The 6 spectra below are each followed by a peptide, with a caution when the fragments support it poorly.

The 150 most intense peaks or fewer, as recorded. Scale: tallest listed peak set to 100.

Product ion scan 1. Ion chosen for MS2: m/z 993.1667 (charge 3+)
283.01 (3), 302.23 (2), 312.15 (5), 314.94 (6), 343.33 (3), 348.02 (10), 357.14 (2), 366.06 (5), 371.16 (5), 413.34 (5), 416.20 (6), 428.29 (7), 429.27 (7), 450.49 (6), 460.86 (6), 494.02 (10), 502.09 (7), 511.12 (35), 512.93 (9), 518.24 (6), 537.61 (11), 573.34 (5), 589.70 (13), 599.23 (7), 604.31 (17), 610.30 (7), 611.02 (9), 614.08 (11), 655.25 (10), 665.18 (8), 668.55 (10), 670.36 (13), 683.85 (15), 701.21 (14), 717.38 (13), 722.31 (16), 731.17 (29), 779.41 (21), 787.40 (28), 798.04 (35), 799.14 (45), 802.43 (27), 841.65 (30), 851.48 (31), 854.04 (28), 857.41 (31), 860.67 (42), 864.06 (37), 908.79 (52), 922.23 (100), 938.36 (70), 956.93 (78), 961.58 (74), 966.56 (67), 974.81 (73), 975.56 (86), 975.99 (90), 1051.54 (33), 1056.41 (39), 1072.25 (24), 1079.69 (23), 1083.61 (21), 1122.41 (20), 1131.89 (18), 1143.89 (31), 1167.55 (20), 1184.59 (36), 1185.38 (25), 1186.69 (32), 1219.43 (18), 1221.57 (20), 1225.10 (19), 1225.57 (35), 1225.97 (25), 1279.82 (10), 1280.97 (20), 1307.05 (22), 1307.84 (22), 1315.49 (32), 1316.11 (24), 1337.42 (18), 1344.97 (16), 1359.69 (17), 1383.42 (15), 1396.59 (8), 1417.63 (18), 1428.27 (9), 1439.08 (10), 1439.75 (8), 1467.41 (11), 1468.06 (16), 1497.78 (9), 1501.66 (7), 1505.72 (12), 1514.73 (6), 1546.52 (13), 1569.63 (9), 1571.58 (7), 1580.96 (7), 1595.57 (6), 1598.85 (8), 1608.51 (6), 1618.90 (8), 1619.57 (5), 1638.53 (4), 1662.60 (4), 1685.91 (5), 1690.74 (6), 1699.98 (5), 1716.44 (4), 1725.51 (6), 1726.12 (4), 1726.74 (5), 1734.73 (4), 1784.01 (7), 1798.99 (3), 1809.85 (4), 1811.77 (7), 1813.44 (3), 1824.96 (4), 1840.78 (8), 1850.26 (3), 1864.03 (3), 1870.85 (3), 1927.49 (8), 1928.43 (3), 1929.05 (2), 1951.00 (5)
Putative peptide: ASETFEFQAEITQLMSLIINTVYSNK [probable, 90%]
Modifications: none
Molecular formula: C133H209N31O44S
Matched intensity: 24%
Fragment assignments: 348.02: y3 | 371.16: b4-H2O | 413.34: y7++ | 511.12: y4 | 518.24: b5-H2O | 610.30: y5 | 665.18: b6 | 798.04: b14++ | 854.04: y15-H2O++ | 864.06: b15++ | 922.23: b8-H2O | 938.36: y8 | 1051.54: y9 | 1083.61: y19++ | 1122.41: b10-H2O | 1184.59: b21++ | 1221.57: y21++ | 1225.10: b22-H2O++ | 1315.49: b23++ | 1337.42: b12-NH3 or y23-NH3++ | 1595.57: b14

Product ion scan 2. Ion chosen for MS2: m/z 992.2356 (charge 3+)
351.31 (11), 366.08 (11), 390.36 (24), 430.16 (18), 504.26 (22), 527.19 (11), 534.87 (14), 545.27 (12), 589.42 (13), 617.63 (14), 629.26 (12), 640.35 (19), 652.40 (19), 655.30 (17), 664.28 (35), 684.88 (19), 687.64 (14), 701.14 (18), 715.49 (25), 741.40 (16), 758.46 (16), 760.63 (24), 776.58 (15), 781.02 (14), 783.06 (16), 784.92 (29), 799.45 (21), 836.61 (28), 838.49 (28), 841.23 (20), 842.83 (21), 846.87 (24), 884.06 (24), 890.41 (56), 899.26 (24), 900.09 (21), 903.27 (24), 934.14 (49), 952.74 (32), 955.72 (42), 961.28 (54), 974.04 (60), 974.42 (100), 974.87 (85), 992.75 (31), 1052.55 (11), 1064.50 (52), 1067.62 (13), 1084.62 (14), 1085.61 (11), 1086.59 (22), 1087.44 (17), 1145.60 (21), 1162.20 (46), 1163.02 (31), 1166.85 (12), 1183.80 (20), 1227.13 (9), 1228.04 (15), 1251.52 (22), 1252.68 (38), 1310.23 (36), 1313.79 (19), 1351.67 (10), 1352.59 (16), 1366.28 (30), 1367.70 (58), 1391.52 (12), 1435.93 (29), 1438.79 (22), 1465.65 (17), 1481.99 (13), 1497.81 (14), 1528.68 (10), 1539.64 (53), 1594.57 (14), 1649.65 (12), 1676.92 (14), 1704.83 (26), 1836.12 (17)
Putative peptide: LWGMSIILGIVLAIGSWITLTTMFLPK [uncertain, 60%]; alternatively anything else [uncertain, 40%]
Fragment assignments: 504.26: y4 | 684.88: b13++ | 741.40: b14++ | 760.63: b15-H2O++ | 1084.62: b10 | 1085.61: b10 13C | 1183.80: b11 | 1310.23: y24++ or b24++ | 1366.28: b25++ | 1367.70: b13

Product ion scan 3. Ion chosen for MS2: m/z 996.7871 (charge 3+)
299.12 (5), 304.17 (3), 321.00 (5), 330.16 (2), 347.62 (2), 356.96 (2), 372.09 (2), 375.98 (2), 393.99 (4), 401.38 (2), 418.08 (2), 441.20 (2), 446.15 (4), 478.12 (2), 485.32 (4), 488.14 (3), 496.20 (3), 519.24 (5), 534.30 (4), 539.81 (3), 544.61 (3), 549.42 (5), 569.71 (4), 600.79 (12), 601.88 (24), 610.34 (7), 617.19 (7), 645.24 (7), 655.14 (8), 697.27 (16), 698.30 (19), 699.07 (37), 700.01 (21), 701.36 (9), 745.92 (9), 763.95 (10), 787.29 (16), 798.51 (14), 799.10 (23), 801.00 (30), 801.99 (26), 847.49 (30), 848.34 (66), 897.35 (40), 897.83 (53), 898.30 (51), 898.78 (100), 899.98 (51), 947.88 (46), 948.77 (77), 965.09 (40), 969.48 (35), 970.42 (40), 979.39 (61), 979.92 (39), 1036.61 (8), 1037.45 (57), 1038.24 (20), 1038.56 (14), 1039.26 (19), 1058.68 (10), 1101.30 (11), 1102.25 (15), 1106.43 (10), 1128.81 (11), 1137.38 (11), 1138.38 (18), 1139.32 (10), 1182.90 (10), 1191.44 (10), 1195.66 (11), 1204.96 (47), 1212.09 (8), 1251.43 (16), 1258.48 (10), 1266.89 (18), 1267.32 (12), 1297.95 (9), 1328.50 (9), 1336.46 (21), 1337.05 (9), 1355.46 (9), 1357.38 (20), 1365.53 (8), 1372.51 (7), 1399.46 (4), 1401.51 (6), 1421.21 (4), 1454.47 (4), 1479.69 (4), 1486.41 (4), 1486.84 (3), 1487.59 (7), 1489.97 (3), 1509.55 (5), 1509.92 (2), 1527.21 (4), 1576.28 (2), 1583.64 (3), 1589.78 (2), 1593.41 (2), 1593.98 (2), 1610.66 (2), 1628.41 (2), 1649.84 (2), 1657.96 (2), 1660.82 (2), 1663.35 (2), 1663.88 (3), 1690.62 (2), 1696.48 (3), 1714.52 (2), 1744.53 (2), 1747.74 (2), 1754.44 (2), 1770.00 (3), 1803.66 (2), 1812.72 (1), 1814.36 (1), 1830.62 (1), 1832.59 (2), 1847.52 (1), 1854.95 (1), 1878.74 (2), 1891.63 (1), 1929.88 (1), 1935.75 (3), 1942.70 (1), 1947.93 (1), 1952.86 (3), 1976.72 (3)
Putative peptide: NMATGGIAAGAAATSSGLSGGM(+15.99)TPGWSSFDGGK [probable, 90%]
Modifications: oxidation on M22
Molecular formula: C124H194N36O46S2
Matched intensity: 17%
Fragment assignments: 299.12: b3-H2O | 418.08: b4 | 519.24: y10++ | 569.71: y11++ | 610.34: y6 | 645.24: b7 | 697.27: y7 | 698.30: b8-H2O | 787.29: b9 | 897.35: b11-H2O | 969.48: b12-NH3 | 1037.45: y10 | 1101.30: y24++ | 1137.38: y25++ or b26-H2O++ | 1138.38: y11 | 1139.32: y11 13C | 1336.46: y30++ | 1399.46: y14 | 1589.78: b19

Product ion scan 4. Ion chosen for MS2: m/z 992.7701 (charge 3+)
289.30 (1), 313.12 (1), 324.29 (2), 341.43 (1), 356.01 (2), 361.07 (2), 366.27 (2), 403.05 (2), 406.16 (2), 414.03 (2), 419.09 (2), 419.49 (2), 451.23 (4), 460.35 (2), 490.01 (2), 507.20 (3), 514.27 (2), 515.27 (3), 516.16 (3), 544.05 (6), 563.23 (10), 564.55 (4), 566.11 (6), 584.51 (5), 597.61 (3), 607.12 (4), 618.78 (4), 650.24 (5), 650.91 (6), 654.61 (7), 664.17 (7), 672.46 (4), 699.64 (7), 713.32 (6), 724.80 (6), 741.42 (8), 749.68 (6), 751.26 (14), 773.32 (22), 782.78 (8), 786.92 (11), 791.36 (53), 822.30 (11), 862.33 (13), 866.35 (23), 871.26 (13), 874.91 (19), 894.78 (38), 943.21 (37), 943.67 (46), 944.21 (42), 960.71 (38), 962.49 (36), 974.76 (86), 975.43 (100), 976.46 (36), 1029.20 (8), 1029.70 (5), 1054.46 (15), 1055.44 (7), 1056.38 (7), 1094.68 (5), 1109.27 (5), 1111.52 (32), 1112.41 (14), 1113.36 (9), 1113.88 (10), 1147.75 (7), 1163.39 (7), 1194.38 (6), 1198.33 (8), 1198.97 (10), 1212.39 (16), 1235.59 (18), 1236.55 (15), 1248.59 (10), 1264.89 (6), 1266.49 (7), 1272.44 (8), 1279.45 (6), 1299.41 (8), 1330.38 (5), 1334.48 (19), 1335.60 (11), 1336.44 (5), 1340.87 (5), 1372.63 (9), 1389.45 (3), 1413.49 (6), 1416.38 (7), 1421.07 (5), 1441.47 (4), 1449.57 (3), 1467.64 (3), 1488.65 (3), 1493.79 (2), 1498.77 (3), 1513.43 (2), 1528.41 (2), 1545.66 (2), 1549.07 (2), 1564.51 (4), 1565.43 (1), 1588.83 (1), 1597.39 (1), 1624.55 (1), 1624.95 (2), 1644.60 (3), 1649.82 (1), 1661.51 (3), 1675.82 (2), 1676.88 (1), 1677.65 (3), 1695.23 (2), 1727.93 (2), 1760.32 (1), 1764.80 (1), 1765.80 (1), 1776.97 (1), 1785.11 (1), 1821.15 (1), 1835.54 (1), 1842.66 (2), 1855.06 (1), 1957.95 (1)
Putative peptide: LGFDMSANHYVVNDNSTGSTDSTGSTGNK [secure, 99%]
Modifications: none
Molecular formula: C121H186N36O50S
Matched intensity: 28%
Fragment assignments: 419.09: y4 | 563.23: y6 | 650.24: y14++ | 664.17: y7 | 724.80: b13++ | 751.26: y8 | 773.32: b14-H2O++ | 822.30: y17++ | 862.33: y18-H2O++ | 866.35: y9 | 871.26: y18++ | 1054.46: y11 | 1055.44: y11 13C | 1111.52: y12 | 1112.41: y12 13C | 1113.88: b21++ | 1163.39: y23++ | 1212.39: y13 | 1235.59: b11 | 1236.55: b11 13C | 1272.44: y25++ | 1279.45: b25++ | 1299.41: y14 | 1334.48: b12 | 1335.60: b12 13C | 1413.49: y15 | 1545.66: b14-H2O | 1677.65: b15 | 1764.80: b16 | 1765.80: b16 13C

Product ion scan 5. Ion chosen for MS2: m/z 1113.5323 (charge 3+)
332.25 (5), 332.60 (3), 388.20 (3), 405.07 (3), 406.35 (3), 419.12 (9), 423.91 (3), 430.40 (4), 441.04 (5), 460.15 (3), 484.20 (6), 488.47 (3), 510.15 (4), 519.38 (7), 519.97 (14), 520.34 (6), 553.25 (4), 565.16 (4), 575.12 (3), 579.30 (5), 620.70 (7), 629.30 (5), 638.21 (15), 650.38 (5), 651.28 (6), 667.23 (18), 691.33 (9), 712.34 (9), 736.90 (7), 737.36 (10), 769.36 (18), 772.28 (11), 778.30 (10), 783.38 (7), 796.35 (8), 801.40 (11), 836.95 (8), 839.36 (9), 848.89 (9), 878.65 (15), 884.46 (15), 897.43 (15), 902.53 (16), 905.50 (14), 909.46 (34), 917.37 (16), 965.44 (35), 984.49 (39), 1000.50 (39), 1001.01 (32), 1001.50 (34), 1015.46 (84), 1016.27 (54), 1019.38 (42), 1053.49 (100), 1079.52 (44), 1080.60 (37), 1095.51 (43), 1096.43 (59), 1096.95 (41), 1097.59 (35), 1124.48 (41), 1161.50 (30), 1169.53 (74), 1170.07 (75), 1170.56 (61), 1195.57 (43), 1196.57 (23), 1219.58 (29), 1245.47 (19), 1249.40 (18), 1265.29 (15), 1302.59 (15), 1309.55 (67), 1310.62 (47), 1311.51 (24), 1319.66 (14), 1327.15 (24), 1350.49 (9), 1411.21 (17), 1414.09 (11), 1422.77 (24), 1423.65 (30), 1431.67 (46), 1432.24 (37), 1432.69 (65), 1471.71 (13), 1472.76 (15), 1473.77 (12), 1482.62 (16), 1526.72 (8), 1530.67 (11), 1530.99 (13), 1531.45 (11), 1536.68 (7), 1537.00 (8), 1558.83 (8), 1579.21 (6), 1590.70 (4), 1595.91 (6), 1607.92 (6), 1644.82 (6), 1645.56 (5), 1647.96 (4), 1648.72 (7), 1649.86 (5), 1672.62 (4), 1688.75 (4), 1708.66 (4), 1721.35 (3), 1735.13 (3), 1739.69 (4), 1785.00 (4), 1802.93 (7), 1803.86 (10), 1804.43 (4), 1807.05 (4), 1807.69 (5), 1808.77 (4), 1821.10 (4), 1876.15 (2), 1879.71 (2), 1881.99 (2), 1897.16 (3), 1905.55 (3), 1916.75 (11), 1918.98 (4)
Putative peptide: SNSSTPLNTVISTNNNSANINAAGSNQFTSANK [secure, 99%]
Modifications: none
Molecular formula: C135H220N44O55
Matched intensity: 40%
Fragment assignments: 332.25: y3 | 419.12: y4 | 460.15: b5-NH3 | 650.38: y6-NH3 | 667.23: y6 | 712.34: y14++ | 769.36: y15++ | 778.30: y7-NH3 | 783.38: b8-H2O | 801.40: b8 | 839.36: y17-NH3++ or y17-H2O++ | 884.46: b9-H2O | 909.46: y8 | 984.49: b10-NH3 | 1015.46: b20++ | 1019.38: y20++ | 1053.49: y10 | 1124.48: y11 | 1169.53: y23++ | 1195.57: y12 | 1196.57: y12 13C | 1219.58: y24++ | 1302.59: b13 | 1309.55: y13 | 1310.62: y13 13C | 1422.77: y14 | 1431.67: y28++ | 1482.62: y29++ | 1530.67: b15 | 1536.68: y15 | 1607.92: y16 | 1644.82: b16 | 1802.93: b18 | 1916.75: b19

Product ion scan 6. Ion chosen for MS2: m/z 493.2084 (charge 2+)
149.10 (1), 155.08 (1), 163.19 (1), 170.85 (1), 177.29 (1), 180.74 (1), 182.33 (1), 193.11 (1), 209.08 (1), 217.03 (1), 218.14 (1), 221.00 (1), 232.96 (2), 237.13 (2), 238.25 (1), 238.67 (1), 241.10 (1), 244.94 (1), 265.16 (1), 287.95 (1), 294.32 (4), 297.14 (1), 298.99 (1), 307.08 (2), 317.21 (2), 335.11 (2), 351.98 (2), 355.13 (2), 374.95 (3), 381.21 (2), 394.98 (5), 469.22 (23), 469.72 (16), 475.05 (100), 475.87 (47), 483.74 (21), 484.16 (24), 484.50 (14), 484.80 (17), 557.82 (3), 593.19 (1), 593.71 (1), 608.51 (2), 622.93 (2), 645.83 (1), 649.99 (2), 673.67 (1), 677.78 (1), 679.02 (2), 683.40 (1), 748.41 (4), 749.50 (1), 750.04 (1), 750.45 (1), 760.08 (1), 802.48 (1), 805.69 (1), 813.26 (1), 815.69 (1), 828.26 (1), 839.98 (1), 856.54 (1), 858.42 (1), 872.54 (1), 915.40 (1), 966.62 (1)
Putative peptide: unknown

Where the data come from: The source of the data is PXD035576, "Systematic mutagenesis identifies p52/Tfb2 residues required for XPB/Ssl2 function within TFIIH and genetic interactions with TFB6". Source species: Saccharomyces cerevisiae. Peptides were generated by digestion with trypsin. MS instrument: Orbitrap Eclipse. Low-resolution MS/MS; allow 0.5 m/z on fragment masses.